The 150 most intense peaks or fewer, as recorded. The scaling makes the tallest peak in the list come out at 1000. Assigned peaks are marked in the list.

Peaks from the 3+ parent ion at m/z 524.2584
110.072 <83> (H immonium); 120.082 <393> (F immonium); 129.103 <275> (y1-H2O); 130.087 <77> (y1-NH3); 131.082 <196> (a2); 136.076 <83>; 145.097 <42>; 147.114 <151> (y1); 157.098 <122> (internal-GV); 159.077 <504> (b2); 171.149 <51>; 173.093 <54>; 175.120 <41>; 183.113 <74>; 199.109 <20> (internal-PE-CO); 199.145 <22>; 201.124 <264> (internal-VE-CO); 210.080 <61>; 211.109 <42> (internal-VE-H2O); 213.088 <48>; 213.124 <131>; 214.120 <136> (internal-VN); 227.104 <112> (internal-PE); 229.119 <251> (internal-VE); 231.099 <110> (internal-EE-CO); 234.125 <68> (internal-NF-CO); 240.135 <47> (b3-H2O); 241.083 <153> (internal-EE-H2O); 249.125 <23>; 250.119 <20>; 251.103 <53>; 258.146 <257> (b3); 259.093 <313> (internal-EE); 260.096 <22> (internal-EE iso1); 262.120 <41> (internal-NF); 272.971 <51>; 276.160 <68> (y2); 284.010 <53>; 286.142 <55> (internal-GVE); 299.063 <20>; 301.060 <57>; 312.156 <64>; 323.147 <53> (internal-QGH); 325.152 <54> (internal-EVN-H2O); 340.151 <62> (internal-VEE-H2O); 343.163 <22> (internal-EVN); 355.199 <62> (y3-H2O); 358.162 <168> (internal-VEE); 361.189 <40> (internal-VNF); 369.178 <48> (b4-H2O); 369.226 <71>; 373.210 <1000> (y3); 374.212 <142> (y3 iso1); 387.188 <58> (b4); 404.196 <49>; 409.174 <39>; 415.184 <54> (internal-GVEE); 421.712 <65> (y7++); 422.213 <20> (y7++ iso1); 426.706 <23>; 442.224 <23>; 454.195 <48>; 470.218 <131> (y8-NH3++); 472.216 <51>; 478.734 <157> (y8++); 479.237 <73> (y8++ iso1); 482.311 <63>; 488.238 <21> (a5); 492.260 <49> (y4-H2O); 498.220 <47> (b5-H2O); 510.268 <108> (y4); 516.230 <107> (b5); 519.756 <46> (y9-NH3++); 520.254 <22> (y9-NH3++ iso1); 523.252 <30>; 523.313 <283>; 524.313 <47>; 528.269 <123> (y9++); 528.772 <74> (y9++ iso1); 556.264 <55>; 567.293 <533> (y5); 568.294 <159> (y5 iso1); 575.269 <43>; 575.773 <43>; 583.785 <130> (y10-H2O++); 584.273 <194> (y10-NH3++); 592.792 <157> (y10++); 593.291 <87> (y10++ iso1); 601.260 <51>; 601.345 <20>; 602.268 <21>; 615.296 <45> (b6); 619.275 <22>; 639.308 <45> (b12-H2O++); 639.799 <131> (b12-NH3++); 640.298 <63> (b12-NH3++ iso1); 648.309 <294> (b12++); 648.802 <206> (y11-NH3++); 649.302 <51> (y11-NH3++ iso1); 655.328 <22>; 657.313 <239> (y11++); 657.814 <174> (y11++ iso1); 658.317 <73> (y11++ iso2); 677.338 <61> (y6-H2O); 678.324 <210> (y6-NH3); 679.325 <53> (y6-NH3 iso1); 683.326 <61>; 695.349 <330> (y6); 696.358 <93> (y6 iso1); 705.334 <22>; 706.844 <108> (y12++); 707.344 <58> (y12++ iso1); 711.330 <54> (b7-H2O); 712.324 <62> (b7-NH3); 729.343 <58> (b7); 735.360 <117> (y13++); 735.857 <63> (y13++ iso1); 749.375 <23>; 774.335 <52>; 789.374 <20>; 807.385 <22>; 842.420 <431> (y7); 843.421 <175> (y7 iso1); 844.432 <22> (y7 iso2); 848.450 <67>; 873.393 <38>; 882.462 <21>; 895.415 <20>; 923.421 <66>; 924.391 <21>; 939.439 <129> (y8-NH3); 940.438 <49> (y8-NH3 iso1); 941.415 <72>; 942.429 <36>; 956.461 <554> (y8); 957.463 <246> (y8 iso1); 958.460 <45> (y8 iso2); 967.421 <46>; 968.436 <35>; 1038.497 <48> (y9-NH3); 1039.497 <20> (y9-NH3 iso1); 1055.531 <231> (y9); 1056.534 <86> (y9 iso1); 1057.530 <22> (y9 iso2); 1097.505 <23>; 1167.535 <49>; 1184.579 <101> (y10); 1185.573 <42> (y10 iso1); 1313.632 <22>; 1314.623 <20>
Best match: TGVEEVNFQGHPEK
Match probability: 99%
Formula: C68H103N19O24; Calculated mass: 1569.7423 Da; Error: +7.0 ppm; Share of listed intensity explained: 82%; From protein: Calpain-8 (CAPN8, A6NHC0); Protein positions: 267-280; Species: Homo sapiens; Neutral mass: 1569.753 Da; Residues whose order the peaks leave open: none

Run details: Species sampled: Homo sapiens. Fragmentation method: HCD.